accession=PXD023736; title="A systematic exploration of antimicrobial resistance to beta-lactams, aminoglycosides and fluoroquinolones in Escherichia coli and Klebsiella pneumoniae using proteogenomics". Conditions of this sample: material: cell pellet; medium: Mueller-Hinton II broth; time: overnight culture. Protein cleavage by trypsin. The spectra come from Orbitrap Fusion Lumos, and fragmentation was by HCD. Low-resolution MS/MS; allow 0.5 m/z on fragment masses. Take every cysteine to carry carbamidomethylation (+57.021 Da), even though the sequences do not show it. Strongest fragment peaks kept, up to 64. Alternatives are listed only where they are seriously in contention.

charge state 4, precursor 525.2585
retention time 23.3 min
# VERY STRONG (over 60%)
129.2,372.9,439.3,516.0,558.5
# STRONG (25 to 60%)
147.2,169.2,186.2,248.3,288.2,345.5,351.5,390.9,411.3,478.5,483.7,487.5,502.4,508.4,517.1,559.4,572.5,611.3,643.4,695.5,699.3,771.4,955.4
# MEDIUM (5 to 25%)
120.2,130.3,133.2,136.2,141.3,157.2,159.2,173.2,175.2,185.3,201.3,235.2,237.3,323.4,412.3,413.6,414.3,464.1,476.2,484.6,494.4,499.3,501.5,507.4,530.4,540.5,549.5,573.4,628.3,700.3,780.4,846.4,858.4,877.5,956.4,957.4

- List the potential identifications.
  KISVM(ox)GHGM(ox)GIPSCSIYTK
Est. probability: 0.99

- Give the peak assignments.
  147.2 -> y1, 248.3 -> y2, 411.3 -> y3, 611.3 -> y5, 771.4 -> y6, 858.4 -> y7, 955.4 -> y8, 288.2 -> b5^2, 487.5 -> b9^2, 516.0 -> b10^2, 572.5 -> b11^2, 129.2 -> y1-H2O, 478.5 -> y8^2 or b9-H2O^2, 136.2 -> Imm-Y, 956.4 -> y8 isotope

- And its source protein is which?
  Purine nucleoside phosphorylase DeoD-type (deoD, P0ABP9), residues 57 to 75.